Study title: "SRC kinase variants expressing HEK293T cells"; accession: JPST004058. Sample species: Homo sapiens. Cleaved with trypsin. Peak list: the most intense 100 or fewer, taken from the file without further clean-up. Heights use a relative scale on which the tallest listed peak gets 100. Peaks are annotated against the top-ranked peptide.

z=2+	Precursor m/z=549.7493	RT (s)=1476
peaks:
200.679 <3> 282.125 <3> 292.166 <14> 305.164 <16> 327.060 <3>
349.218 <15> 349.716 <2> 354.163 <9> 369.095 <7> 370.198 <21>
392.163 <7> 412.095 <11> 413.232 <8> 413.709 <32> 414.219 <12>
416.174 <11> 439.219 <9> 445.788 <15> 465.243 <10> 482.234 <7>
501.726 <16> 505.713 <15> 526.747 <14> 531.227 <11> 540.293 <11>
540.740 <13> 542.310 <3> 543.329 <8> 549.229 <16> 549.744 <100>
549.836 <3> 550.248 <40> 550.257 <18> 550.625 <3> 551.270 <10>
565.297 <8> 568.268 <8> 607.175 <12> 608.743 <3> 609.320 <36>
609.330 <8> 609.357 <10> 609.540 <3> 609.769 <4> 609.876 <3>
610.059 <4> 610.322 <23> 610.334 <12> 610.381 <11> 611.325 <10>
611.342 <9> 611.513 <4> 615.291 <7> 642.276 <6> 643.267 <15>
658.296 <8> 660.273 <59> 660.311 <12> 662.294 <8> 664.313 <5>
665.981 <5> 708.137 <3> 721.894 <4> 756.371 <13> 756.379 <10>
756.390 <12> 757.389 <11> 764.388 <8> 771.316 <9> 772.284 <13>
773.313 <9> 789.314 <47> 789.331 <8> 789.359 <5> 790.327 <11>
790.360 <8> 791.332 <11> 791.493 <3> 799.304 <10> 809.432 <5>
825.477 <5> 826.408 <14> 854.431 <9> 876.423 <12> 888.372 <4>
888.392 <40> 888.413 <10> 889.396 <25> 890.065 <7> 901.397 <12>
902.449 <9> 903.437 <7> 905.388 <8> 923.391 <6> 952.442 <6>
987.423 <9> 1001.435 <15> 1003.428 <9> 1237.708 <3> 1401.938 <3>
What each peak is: 439.219: y3 +EYK, 660.273: b5, 789.314: b6 +E, 292.166: y2-H2O, 642.276: b5-H2O, 771.316: b6-H2O, 540.740: precursor-H2O²⁺, 549.744: precursor²⁺, 550.248: precursor²⁺ M+1
Possible peptides:
  LELS[+79.9663]HEYK (40%)
Precursor neutral mass: 1097.484 Da